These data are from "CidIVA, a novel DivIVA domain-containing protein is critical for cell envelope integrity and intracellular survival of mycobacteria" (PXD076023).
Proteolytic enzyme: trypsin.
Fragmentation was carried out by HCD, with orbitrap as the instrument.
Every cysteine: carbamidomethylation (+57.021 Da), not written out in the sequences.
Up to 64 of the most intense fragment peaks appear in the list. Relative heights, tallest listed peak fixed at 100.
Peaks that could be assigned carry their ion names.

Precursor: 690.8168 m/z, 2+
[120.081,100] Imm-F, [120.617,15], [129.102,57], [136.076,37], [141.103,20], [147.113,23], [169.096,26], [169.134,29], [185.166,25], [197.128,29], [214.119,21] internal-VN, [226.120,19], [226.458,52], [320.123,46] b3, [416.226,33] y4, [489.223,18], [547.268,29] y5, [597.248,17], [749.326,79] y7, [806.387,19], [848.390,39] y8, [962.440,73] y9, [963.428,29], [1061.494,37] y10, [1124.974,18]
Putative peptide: DGFVNVSDMPGSR
Estimated confidence: 99%
Alternative assignments: none
Chemical formula: C57H89N17O21S
Theoretical neutral mass: 1379.6140 Da
Error: +3.7 ppm
Matched intensity: 51%
Bond coverage: 6 of 12
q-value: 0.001
Measured neutral mass: 1379.619 Da